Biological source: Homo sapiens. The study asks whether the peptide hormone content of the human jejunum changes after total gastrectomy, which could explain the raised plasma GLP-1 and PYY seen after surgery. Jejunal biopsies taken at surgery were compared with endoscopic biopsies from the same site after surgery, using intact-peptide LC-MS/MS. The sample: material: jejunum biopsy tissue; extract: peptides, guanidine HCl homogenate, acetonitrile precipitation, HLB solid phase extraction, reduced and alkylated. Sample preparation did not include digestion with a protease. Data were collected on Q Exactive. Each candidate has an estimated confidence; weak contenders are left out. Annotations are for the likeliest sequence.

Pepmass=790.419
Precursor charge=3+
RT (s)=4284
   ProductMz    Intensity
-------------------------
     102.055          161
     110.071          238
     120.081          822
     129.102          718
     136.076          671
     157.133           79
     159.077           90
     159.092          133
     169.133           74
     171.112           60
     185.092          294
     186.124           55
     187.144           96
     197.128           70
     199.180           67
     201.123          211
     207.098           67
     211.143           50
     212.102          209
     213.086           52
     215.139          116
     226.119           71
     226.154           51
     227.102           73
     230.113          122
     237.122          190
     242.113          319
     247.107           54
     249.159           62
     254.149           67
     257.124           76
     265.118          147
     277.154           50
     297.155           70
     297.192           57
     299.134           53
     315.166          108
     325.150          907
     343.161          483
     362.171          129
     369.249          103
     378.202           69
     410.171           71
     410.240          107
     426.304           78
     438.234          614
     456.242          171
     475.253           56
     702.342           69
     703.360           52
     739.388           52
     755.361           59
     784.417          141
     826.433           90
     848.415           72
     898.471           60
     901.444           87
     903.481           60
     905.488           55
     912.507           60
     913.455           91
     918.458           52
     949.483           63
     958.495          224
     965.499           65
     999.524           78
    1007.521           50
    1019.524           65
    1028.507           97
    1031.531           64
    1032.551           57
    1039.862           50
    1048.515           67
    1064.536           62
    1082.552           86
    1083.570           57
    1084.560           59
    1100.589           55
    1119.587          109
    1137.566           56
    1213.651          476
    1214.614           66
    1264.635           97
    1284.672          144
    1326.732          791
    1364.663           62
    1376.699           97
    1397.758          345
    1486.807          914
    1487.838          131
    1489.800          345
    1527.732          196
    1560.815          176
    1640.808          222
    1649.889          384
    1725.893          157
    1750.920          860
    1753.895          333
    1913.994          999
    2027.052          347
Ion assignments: 1486.807 (y_13), 1649.889 (y_14 +Y), 1750.920 (y_15 +T), 1913.994 (y_16 +Y), 2027.052 (y_17 +L), 185.092 (b_2 +[Acetyl]-AA), 242.113 (b_3 +G), 343.161 (b_4 +T), 456.242 (b_5 +L), 1048.515 (b_18++), 369.249 (y_4-H2O), 1084.560 (y_19-NH3++), 1119.587 (y_20-H2O++), 325.150 (b_4-H2O), 438.234 (b_5-H2O), 702.342 (b_7-H2O), 315.166 (a_4), 784.417 (parent-H2O+++), 159.077 (internal GT), 187.144 (internal TL-CO), 197.128 (internal TL-H2O), 212.102 (internal AGT-H2O), 215.139 (internal TL), 227.102 (internal PE), 230.113 (internal AGT), 237.122 (internal YT-CO), 247.107 (internal YT-H2O), 249.159 (internal LY-CO), 265.118 (internal YT), 277.154 (internal LY), 362.171 (internal TYP), 378.202 (internal TLY), 426.304 (internal KALI), 102.055 (imm E), 120.081 (imm F), 136.076 (imm Y), 159.092 (imm W)
Peptide call: [Acetyl]-AAGTLYTYPENWRAFKALIAA (prob. 90%)
Molecular formula: C112H165N27O30
Calculated mass: 2368.2216 Da
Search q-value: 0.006
Residues the ladder does not order: A1-A2, P9-L18, I19-A21